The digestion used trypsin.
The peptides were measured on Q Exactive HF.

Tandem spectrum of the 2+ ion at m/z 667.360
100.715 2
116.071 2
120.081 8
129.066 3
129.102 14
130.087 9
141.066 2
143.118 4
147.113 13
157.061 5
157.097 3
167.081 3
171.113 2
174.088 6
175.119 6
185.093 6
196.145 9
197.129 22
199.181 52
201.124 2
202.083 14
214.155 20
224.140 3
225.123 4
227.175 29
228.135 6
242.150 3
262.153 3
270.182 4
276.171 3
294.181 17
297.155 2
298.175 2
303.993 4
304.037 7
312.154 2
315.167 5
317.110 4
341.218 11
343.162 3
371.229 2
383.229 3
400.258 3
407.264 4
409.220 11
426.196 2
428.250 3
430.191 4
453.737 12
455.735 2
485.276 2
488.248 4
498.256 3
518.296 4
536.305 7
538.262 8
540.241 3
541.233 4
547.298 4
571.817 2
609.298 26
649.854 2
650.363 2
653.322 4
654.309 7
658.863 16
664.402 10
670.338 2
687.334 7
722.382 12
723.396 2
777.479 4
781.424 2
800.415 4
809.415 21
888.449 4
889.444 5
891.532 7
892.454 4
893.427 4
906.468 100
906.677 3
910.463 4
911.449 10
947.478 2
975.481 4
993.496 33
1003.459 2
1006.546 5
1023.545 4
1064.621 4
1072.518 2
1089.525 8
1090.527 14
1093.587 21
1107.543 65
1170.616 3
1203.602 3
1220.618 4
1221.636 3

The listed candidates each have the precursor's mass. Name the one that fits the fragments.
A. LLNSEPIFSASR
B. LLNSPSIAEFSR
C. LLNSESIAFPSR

Pick B, LLNSPSIAEFSR.

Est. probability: 99%
Explained peaks:
175.119: y1
262.153: y2
409.220: y3
538.262: y4
609.298: y5
722.382: y6
809.415: y7
906.468: y8
453.737: y8^2
993.496: y9
1107.543: y10
1220.618: y11
227.175: b2
341.218: b3
428.250: b4
888.449: y8-18
889.444: y8-17
975.481: y9-18
488.248: y9-18^2
1089.525: y10-18
1203.602: y11-17
199.181: a2
400.258: a4
157.097: internal SP-28
167.081: internal SP-18
174.088: internal NS-28
185.093: internal SP
201.124: internal SI
202.083: internal NS
228.135: internal LN
297.155: internal LNS-18
298.175: internal PSI
315.167: internal LNS
498.256: internal PSIAE
120.081: F immonium
Probable co-eluting peptide: QLSDNLKEIFK, charge 2, m/z 667.87; its peaks: y1 147.113, b2 242.150, y2 294.181, y3 407.264, y4 536.305, y5 664.402, y7 891.532, y9 1093.587